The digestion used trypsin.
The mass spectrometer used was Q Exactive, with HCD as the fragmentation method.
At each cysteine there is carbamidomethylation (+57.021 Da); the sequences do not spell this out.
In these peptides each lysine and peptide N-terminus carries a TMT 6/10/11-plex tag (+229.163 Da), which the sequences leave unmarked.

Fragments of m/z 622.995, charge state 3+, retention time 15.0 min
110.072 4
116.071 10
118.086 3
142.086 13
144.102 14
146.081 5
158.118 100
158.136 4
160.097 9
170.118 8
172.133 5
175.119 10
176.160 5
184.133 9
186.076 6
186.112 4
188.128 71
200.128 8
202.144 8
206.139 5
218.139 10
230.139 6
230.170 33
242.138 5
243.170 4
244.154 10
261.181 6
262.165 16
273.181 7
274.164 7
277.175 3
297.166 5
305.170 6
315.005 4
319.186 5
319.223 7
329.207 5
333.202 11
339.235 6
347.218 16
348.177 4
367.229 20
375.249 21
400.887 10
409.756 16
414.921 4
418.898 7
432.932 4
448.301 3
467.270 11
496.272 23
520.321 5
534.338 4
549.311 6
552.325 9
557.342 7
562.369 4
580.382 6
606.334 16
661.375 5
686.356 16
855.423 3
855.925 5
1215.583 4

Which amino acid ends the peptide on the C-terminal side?
Residue: arginine (R).

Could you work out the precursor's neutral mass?
Taking the proton mass 1.00728 off the m/z and then multiplying by 3 gives 1865.963 Da.

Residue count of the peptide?
Peptide length = 12 residues.

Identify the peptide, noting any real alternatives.
HEPPEDDKASQR
Conf.: secure, 99%
Also possible: none close

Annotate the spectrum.
230.170 (tag ion) | 496.272 (b2) | 367.229 (b1) | 686.356 (y10(2+)) | 409.756 (y5(2+)) | 467.270 (y6(2+)) | 175.119 (y1) | 339.235 (a1) | 297.166 (b3(2+)) | 110.072 (immonium H)

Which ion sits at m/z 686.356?
At m/z 686.356: y10(2+), corresponding to the last 10 residues (PPEDDKASQR), charge 2+.

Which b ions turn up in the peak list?
b1, b2 and b3.

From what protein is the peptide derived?
Calsequestrin-1 (Casq1, O09165), residues 72 to 83.

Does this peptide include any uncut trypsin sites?
1 (after K8).